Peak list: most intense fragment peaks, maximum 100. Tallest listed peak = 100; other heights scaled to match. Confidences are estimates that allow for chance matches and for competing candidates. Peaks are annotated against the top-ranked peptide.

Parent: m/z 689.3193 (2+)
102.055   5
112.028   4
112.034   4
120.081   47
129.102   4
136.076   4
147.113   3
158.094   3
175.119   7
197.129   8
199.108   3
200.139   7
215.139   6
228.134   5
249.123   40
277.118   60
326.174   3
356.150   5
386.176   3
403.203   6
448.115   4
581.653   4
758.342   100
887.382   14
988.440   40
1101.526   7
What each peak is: 175.119 y1 +R, 403.203 y4 +NGG, 758.342 y7 +PEE, 887.382 y8 +E, 988.440 y9 +T, 1101.526 y10 +I, 277.118 b2 +FE, 158.094 y1-NH3, 386.176 y4-NH3, 249.123 a2, 197.129 int. IT-H2O, 215.139 int. IT, 102.055 imm. E, 120.081 imm. F
Shortlist:
1) FEITEPEENGGR (firm)
Bonds covered: 6 of 11 | Source protein: OmpA protein (TPE_0484, S5ZSC2) | Position in protein: 1161-1172 | Stretches of unproven order: F1-E2, P6-E8, N9-G11

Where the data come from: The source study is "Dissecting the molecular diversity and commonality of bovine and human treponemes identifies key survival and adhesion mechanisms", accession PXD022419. Sample conditions: organism: Treponema pedis; material: cell pellet. Proteins were subjected to digestion with trypsin. Mass spectrometer used: Q Exactive.